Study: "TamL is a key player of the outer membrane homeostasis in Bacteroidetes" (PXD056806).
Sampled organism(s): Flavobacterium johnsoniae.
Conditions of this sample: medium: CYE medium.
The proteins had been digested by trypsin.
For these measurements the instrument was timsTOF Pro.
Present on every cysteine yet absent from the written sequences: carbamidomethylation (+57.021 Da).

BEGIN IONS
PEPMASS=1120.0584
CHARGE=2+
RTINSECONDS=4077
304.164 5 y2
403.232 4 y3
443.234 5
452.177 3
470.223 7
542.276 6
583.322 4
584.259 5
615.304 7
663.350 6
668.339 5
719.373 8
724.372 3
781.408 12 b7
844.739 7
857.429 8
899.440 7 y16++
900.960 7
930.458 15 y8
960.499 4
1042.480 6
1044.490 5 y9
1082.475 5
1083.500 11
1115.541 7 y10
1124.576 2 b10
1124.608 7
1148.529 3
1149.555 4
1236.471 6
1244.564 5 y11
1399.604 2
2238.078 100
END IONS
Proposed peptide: VVENPEITLEANPDDLSVER
Match probability: 90%
Lower-ranked matches: -
Calculated monoisotopic mass: 2238.1016 Da | Precursor error: +0.3 ppm | Cleavages seen: 8 of 19 | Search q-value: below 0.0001 | Species: Flavobacterium johnsoniae